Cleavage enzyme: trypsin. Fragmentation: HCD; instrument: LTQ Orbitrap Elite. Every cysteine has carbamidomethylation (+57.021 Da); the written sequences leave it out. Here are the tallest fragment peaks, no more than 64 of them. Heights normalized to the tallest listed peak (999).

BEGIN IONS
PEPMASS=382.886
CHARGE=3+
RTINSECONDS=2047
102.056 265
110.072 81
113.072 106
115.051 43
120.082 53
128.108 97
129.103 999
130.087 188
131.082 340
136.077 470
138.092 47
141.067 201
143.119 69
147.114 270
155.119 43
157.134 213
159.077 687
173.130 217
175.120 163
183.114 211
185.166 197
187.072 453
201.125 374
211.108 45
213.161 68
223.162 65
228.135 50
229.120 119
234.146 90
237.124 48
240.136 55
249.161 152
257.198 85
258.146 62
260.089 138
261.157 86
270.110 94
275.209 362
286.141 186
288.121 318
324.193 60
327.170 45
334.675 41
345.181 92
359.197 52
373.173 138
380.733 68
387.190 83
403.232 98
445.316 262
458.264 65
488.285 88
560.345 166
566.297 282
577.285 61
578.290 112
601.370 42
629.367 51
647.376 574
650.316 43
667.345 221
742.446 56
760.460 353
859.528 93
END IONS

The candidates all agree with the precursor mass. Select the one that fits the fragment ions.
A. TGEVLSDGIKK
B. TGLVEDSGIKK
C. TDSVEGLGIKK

(A)

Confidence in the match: confident
Ions assigned: 129.103 y1-H2O | 159.077 b2 | 647.376 y6 | 275.209 y2 | 760.460 y7 | 131.082 a2 | 288.121 b3 | 147.114 y1 | 102.056 E immonium | 445.316 y4 | 141.067 b2-H2O | 130.087 y1-NH3 | 286.141 internal-GEV | 560.345 y5 | 260.089 internal-SDG | 373.173 internal-LSDG | 270.110 b3-H2O | 859.528 y8 | 257.198 y2-H2O | 387.190 b4 | 380.733 y7++ | 223.162 y4++ | 324.193 y6++ | 742.446 y7-H2O | 359.197 a4 | 629.367 y6-H2O